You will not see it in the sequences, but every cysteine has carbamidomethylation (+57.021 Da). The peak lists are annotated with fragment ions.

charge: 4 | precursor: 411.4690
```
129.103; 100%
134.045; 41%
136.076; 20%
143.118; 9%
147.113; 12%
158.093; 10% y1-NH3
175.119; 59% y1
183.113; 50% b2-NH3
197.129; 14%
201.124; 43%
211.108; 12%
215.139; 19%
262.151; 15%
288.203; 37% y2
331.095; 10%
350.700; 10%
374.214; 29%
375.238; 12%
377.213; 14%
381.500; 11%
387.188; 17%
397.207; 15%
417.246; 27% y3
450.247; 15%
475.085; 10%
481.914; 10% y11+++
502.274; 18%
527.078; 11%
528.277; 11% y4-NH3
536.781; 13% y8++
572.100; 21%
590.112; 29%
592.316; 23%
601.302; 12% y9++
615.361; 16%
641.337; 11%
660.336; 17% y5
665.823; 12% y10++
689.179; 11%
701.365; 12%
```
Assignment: AKLEEHFKN[+0.9840]QELR (prob. 0.55); AKLEEHFKNQ[+0.9840]ELR (prob. 0.40)
These differ only in where the modification sits.
Protein: Importin-5 (IPO5, O00410)
Measured neutral mass: 1641.847 Da

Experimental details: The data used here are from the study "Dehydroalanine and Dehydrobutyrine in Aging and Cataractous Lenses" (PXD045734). In terms of species, the sample is from Homo sapiens. Experimental condition: material: lens fiber cells; extract: urea-insoluble fraction. Digestion protease: trypsin. The mass spectrometer used was Q Exactive, with HCD as the fragmentation method.